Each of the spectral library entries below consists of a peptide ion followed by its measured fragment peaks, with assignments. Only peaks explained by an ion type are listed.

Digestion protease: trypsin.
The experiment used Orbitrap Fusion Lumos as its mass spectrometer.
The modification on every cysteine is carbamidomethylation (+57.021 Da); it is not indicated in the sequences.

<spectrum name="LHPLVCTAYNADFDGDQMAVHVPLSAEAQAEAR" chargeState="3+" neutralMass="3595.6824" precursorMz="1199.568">
<mz>183.149 209.139 211.144 223.155 237.134 246.156 251.150 310.212 461.286 560.355 642.328 645.332 904.460 932.444 990.480 1116.186 1121.531 1142.579 1178.527 1214.565 1228.061 1241.648 1271.584 1353.116 1378.706 1388.635 1439.158 1477.770 1510.664 1519.172 1548.813 1568.707 1673.776</mz>
<RelativeIntensity>4 3 7 7 3 5 33 7 5 6 4 3 3 3 8 13 4 100 7 5 5 13 6 8 14 5 6 4 4 18 4 6 23</RelativeIntensity>
<ann>"internal PL-CO" "internal VH-CO" "internal PL" "a2" "internal VH" "y2" "b2" "internal PLV" "b4" "b5" "internal PLVCTA" "y6" "y17²⁺" "y9" "y19²⁺" "y31³⁺" "y21²⁺" "y11" "b21²⁺" "y23²⁺" "b22²⁺" "y12" "y24²⁺" "y25²⁺" "y13" "y26²⁺" "y27²⁺" "y14" "y28-NH3²⁺" "y28²⁺" "y15" "y29²⁺" "y31²⁺"</ann>
</spectrum>
Confidence: 0.99